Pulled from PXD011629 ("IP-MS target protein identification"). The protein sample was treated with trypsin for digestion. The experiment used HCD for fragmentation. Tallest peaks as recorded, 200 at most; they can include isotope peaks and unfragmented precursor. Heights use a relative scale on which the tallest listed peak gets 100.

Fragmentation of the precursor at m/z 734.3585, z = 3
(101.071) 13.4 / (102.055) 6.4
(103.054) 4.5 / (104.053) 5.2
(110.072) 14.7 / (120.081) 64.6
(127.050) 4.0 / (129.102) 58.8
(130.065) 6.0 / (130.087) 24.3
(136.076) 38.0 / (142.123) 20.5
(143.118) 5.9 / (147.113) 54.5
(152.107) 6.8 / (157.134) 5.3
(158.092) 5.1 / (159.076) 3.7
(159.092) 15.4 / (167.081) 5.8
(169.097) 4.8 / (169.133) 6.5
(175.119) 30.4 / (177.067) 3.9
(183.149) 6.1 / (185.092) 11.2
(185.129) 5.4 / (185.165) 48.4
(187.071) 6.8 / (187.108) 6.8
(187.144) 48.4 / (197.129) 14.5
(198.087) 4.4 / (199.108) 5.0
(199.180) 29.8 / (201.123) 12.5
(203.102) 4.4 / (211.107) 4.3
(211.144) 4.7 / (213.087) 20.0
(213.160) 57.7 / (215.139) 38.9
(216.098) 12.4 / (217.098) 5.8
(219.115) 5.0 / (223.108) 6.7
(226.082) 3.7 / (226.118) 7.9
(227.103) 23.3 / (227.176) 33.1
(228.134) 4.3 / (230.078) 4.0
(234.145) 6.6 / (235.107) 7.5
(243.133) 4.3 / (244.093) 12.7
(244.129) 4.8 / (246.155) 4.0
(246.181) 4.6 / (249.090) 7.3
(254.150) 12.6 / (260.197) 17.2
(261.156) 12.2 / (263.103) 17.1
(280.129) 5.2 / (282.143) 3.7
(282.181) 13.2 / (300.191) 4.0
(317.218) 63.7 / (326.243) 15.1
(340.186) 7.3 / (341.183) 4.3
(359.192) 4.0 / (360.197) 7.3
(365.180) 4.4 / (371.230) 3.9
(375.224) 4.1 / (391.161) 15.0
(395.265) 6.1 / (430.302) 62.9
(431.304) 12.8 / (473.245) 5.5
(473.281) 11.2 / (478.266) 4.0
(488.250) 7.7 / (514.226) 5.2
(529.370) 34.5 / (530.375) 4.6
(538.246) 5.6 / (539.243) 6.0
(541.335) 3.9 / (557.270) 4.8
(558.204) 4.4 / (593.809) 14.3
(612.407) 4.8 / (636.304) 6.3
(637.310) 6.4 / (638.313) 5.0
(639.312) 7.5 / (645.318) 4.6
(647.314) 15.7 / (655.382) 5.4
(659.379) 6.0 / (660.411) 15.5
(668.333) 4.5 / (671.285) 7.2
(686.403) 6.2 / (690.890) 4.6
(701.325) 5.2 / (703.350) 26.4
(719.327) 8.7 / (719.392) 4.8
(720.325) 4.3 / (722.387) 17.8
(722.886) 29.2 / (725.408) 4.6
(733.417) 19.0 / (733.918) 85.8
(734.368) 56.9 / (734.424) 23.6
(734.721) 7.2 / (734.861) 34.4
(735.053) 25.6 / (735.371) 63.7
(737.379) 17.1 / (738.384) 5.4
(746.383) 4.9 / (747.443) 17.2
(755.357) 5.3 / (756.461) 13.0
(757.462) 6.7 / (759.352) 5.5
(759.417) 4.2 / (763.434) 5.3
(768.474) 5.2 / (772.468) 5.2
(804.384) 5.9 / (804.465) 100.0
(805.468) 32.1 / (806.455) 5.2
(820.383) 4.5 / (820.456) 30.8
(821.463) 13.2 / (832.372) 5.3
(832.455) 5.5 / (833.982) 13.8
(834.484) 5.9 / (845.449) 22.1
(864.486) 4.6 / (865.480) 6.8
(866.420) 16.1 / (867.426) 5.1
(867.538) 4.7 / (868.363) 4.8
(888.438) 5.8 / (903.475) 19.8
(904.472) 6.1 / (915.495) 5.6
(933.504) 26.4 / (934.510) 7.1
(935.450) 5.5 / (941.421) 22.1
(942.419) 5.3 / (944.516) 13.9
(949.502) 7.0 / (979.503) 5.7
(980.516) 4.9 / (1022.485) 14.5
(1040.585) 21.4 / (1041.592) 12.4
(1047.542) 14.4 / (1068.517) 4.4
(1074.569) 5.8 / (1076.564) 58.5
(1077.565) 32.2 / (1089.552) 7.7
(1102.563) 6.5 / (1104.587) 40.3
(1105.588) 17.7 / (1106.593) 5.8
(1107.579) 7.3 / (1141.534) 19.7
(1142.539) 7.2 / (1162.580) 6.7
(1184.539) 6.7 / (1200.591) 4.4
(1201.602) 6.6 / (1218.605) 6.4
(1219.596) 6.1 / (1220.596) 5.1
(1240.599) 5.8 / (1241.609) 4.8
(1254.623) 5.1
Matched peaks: y1 +K (147.113) | y2 +L (260.197) | y3 +G (317.218) | y4 +L (430.302) | y5 +V (529.370) | y6 +M (660.411) | y7 +S (747.443) | y8 +G (804.465) | y9 +E (933.504) | y10 +N (1047.542) | y12 +GN (1218.605) | b2 +LT (215.139) | b4 +GS (359.192) | b6 +YN (636.304) | y1-H2O (129.102) | y1-NH3 (130.087) | y3-NH3 (300.191) | y9-H2O (915.495) | b2-H2O (197.129) | b3-H2O (254.150) | b4-H2O (341.183) | b8-CH4SO (820.383) | a2 (187.144) | immonium E (102.055) | immonium M (104.053) | immonium Y (136.076) | y4 isotope (431.304) | y5 isotope (530.375) | y8 isotope (805.468) | y9 isotope (934.510)
Top candidate: LTGSYNTM[Oxidation]VGNNEGSMVLGLK
P(correct): 0.90
Next best: LTGSYNTM[Oxidation]VGNNEGSMVLGIK (0.05)
Modified residues: oxidation on M8; Monoisotopic mass: 2200.0504 Da; Cleavages seen: 14 of 20; Measured neutral mass: 2200.054 Da; Residues whose order the peaks leave open: L1-T2, G3-S4, Y5-N6, T7-V9, G10-N11